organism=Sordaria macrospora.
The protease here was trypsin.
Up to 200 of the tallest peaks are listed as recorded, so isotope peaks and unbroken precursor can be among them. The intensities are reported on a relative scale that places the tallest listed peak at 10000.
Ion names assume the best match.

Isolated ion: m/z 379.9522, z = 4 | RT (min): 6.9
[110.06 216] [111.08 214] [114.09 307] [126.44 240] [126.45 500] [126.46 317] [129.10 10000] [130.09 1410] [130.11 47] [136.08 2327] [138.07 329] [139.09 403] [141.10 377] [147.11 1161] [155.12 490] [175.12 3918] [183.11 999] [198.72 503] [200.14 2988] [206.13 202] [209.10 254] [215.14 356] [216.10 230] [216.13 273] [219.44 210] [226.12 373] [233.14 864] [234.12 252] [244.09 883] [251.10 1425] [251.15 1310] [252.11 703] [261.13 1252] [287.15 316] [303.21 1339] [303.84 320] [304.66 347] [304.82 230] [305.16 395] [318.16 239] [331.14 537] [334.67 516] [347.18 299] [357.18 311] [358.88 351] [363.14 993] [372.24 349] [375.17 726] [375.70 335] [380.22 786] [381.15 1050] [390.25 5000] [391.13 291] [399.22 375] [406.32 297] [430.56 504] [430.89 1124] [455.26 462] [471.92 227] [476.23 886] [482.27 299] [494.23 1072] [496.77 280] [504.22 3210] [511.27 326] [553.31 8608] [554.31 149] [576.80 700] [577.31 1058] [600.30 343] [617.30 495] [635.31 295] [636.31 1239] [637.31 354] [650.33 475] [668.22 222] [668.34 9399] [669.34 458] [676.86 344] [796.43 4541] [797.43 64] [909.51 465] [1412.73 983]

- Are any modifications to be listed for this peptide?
  Nope.

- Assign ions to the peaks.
  175.12 y1+ +R
303.21 y2+ +K
390.25 y3+ +S
553.31 y4+ +Y
668.34 y5+ +D
334.67 y5++
796.43 y6+ +K
909.51 y7+ +I
455.26 y7++
303.84 y7+++
576.80 y9++ +NE
430.56 y10+++ +H
372.24 y3-H2O+
650.33 y5-H2O+
511.27 y8-NH3++
347.18 b3-H2O+
200.14 a2+
375.70 parent-NH3++++
216.10 NE-CO internal
216.13 SK internal
244.09 NE internal
251.10 YS internal
251.15 LH internal
252.11 HN internal
357.18 NEI internal
363.14 HNE-H2O internal
381.15 HNE internal
494.23 LHNE internal
136.08 Y immonium
554.31 y4+ iso1
669.34 y5+ iso1
797.43 y6+ iso1

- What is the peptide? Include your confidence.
  NLHNEIKDYSKR 0.99

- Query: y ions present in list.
  y1, y2, y3, y4, y5, y6, y7, y9 and y10.

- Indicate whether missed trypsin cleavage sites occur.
  Cleavage was missed after K7 and K11, for a total of 2.

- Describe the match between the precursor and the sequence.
  The m/z should be 379.9521 in theory, so the error is +0.2 ppm.